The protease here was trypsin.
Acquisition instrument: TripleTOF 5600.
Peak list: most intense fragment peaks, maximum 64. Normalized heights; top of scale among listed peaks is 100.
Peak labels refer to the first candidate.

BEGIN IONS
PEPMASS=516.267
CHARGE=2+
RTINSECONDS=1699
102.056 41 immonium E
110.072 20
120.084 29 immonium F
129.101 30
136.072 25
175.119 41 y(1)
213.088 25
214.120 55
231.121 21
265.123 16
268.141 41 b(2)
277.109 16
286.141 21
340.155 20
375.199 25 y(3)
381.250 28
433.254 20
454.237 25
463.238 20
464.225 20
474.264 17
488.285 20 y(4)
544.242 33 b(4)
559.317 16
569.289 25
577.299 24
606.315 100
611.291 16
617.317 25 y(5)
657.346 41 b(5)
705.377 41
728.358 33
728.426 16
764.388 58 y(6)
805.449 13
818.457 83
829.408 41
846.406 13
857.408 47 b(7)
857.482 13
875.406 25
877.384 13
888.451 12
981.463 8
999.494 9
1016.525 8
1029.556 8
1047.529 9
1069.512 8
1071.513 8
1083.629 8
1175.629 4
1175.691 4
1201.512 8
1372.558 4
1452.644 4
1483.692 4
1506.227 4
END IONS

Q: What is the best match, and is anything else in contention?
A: {"(-17.03)-QRFELAER": 0.99}